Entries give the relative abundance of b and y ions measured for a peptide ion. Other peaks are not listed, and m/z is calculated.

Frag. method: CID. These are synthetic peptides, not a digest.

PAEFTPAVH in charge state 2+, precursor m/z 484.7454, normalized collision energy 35
(156.077,32)(y1+) (169.097,45)(b2+) (255.145,6)(y2+) (298.140,47)(b3+) (326.182,4)(y3+) (336.179,1)(y6++) (423.235,69)(y4+) (436.219,1)(y8++)
(445.208,28)(b4+) (524.283,39)(y5+) (546.256,30)(b5+) (643.309,1)(b6+) (671.351,61)(y6+) (714.346,6)(b7+) (800.394,100)(y7+) (813.414,28)(b8+)
(871.431,26)(y8+)

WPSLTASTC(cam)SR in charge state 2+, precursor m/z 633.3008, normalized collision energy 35
(175.119,1)(y1+) (262.151,9)(y2+) (284.139,15)(b2+) (341.153,2)(y6++) (371.171,16)(b3+) (391.677,3)(y7++) (422.182,16)(y3+) (448.219,2)(y8++)
(484.255,13)(b4+) (491.735,4)(y9++) (523.229,30)(y4+) (540.261,90)(y10++) (585.303,14)(b5+) (610.261,93)(y5+) (656.340,7)(b6+) (681.298,89)(y6+)
(743.372,2)(b7+) (782.346,100)(y7+) (844.420,2)(b8+) (895.430,53)(y8+) (982.462,75)(y9+) (1004.451,9)(b9+) (1079.515,32)(y10+) (1091.483,6)(b10+)

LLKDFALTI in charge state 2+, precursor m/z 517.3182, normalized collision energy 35
(227.175,19)(b2+) (233.150,56)(y2+) (309.186,1)(b5++) (346.234,8)(y3+) (355.270,7)(b3+) (401.247,2)(b7++) (404.234,1)(y7++) (417.271,4)(y4+)
(451.771,65)(b8++) (460.776,2)(y8++) (470.297,3)(b4+) (564.339,2)(y5+) (617.366,12)(b5+) (679.366,5)(y6+) (688.403,18)(b6+) (801.487,100)(b7+)
(807.461,69)(y7+) (902.535,34)(b8+) (920.545,4)(y8+)

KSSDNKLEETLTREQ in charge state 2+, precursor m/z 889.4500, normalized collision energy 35
(276.119,1)(y2+) (303.166,1)(b3+) (387.211,3)(b7++) (418.193,25)(b4+) (432.220,10)(y3+) (503.246,1)(y8++) (516.254,5)(b9++) (532.236,6)(b5+)
(533.268,20)(y4+) (559.788,1)(y9++) (623.836,3)(y10++) (646.352,19)(y5+) (660.331,21)(b6+) (673.844,1)(b12++) (680.857,8)(y11++) (738.370,14)(y12++)
(747.400,46)(y6+) (751.894,26)(b13++) (773.415,18)(b7+) (781.886,24)(y13++) (816.415,90)(b14++) (825.402,100)(y14++) (876.442,34)(y7+) (902.458,11)(b8+)
(1005.485,73)(y8+) (1031.500,17)(b9+) (1118.569,74)(y9+) (1132.548,7)(b10+) (1245.632,9)(b11+) (1246.664,22)(y10+) (1346.680,5)(b12+) (1360.707,50)(y11+)
(1475.734,5)(y12+) (1502.781,1)(b13+) (1562.766,5)(y13+) (1631.823,2)(b14+) (1649.798,4)(y14+)

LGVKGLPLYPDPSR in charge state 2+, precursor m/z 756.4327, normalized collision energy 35
(262.151,1)(y2+) (270.181,1)(b3+) (333.221,1)(b7++) (359.204,51)(y3+) (398.276,3)(b4+) (424.219,1)(y7++) (455.298,5)(b5+) (471.295,1)(b9++)
(474.231,1)(y4+) (529.287,1)(y9++) (568.382,49)(b6+) (571.283,15)(y5+) (577.334,1)(b11++) (621.846,12)(y11++) (665.434,2)(b7+) (669.377,1)(b13++)
(671.380,4)(y12++) (699.891,2)(y13++) (734.347,9)(y6+) (778.519,5)(b8+) (847.431,2)(y7+) (941.582,17)(b9+) (944.484,100)(y8+) (1038.635,1)(b10+)
(1057.568,6)(y9+) (1114.589,35)(y10+) (1153.662,50)(b11+) (1242.684,2)(y11+) (1337.746,1)(b13+)

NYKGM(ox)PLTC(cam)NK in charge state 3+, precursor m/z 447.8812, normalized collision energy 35
(131.081,1)(y2++) (136.074,1)(imm(Y)) (147.113,1)(y1+) (211.097,1)(y3++) (232.119,1)(b4++) (261.156,1)(y2+) (261.621,3)(y4++) (278.114,7)(b2+)
(305.636,24)(b5++) (318.163,1)(y5++) (366.689,36)(y6++) (406.208,2)(b3+) (410.705,56)(b7++) (421.186,18)(y3+) (461.229,6)(b8++) (463.230,1)(b4+)
(468.717,3)(y8++) (522.234,100)(y4+) (532.765,26)(y9++) (541.244,14)(b9++) (598.265,4)(b10++) (610.265,20)(b5+) (614.297,15)(y10++) (635.318,2)(y5+)
(707.318,1)(b6+) (732.371,20)(y6+) (820.402,1)(b7+) (879.406,1)(y7+) (921.450,1)(b8+) (936.428,1)(y8+)

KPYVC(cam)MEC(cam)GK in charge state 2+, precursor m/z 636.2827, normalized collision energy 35
(204.134,3)(y2+) (226.155,12)(b2+) (364.165,22)(y3+) (389.218,4)(b3+) (390.183,1)(b6++) (392.643,1)(y6++) (442.177,1)(y7++) (454.704,1)(b7++)
(488.287,13)(b4+) (493.208,7)(y4+) (523.709,2)(y8++) (534.719,1)(b8++) (563.230,5)(b9++) (572.235,100)(y9++) (624.248,13)(y5+) (648.317,3)(b5+)
(779.358,6)(b6+) (784.279,46)(y6+) (883.347,49)(y7+) (908.400,22)(b7+) (1046.410,52)(y8+) (1068.431,9)(b8+) (1125.453,10)(b9+) (1143.463,72)(y9+)

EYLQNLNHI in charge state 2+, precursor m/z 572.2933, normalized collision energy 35
(269.161,10)(y2+) (293.113,11)(b2+) (369.698,15)(y6++) (383.204,50)(y3+) (406.197,7)(b3+) (426.240,41)(y7++) (496.288,41)(y4+) (506.746,15)(b8++)
(507.772,6)(y8++) (534.256,5)(b4+) (610.331,100)(y5+) (648.299,3)(b5+) (738.389,49)(y6+) (761.383,5)(b6+) (851.473,28)(y7+) (875.426,1)(b7+)
(1012.485,1)(b8+) (1014.537,1)(y8+)

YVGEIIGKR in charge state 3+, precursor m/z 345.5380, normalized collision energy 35
(152.111,1)(y2++) (175.119,1)(y1+) (180.621,1)(y3++) (237.163,1)(y4++) (263.139,14)(b2+) (293.705,4)(y5++) (303.214,1)(y2+) (320.160,1)(b3+)
(358.227,1)(y6++) (360.235,2)(y3+) (386.737,100)(y7++) (430.747,1)(b8++) (436.272,18)(y8++) (449.203,1)(b4+) (473.319,1)(y4+) (562.287,1)(b5+)
(586.404,1)(y5+) (675.371,1)(b6+) (715.446,1)(y6+) (772.468,1)(y7+)